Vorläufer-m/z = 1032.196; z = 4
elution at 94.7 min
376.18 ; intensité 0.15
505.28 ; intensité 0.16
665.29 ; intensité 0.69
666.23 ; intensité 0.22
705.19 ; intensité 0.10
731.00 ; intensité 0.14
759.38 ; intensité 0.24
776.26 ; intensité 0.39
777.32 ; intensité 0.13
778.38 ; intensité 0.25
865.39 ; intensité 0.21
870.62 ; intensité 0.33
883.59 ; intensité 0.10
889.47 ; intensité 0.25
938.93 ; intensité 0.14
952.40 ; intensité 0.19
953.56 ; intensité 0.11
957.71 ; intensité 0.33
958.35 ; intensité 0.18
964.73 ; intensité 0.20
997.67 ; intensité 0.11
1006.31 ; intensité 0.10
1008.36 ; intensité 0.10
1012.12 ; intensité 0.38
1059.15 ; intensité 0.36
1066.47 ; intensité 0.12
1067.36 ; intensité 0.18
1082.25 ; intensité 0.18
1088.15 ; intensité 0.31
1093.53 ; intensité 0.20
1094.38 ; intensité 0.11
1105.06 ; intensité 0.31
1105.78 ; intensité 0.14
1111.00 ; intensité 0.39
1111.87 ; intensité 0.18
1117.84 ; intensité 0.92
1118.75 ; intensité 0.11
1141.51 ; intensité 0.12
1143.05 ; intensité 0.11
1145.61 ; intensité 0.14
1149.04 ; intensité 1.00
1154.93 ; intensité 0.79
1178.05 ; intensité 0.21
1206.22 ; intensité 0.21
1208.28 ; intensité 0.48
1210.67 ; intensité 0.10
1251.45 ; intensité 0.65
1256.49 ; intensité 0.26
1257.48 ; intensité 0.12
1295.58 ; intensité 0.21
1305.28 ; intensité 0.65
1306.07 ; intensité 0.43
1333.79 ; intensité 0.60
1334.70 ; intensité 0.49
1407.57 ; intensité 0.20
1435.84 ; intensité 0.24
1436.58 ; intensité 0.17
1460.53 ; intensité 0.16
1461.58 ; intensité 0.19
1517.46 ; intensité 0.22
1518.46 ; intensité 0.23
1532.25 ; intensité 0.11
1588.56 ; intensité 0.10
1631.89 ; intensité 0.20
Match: RC[Carbamidomethyl]DLC[Carbamidomethyl]APGYYGFGPTGC[Carbamidomethyl]QAC[Carbamidomethyl]QC[Carbamidomethyl]SHEGALSSLC[Carbamidomethyl]EK[TMT6plex]
Est. probability: 0.99
Chemical formula: C167[13C]4H262N49[15N]O57S6 | Theoretical neutral mass: 4124.7569 Da | Share of listed intensity explained: 53% | Cleavages seen: 15 of 33 | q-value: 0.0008 | Taxon: Homo sapiens | Precursor neutral mass: 4124.755 Da
Peak identities: [(1117.84, "y28+++"), (665.29, "y3+"), (1305.28, "y21++"), (1333.79, "y22++ or b23++"), (776.26, "b6+"), (1012.12, "y25+++"), (1059.15, "b28+++"), (870.62, "y21+++"), (957.71, "y24+++"), (1256.49, "b10+ or y20++"), (889.47, "y22+++"), (778.38, "y4+"), (759.38, "b13++"), (1435.84, "y24++"), (1517.46, "b13+ or y25++"), (666.23, "y3+ isotope"), (865.39, "y5+"), (1206.22, "y19++"), (1093.53, "b9+"), (1407.57, "y23++"), (952.40, "y6+"), (1461.58, "b12+ isotope"), (958.35, "b17-NH3++ or b17-H2O++"), (1460.53, "b12+"), (505.28, "y2+"), (376.18, "y1+"), (731.00, "b12++"), (777.32, "b6+ isotope"), (1066.47, "b19++ or y26+++"), (1094.38, "b9+ isotope"), (953.56, "y6+ isotope"), (1210.67, "b21++"), (705.19, "b5+")]

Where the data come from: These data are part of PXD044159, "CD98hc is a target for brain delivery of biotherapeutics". Species of origin: Homo sapiens. The protein sample was treated with trypsin for digestion. Data were collected with CID fragmentation on Orbitrap Fusion. Fragment m/z values are accurate only to about 0.5.